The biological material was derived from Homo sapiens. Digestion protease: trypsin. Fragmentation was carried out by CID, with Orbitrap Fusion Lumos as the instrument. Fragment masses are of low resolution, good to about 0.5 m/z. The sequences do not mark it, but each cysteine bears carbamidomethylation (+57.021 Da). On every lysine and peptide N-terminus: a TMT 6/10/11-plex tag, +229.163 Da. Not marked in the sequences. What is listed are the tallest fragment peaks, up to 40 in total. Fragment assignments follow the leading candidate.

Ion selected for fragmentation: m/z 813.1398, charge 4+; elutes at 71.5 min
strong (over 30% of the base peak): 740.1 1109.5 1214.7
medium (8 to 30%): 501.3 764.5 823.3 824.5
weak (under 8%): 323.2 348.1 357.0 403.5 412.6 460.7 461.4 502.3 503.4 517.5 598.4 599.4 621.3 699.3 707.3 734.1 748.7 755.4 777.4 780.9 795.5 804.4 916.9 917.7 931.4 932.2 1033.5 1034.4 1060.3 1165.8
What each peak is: b7^2 (460.7), b3 (501.3), b3+i (502.3), b4 (598.4), b4+i (599.4), y19^3 (740.1), b6 (823.3), b6+i (824.5), y16^2 (931.4), b8 (1033.5), b8+i (1034.4)
Interpretation: VGDPPQPLPEEPMEVQGAERAS[Phospho]PEPQR (probable, 90%)
Precursor error: -2.3 ppm
Explained intensity: 36%
Protein's organism: Homo sapiens
Order not fixed by the main ion series: V1-D3, P5-Q6, P9-E11, P12-R27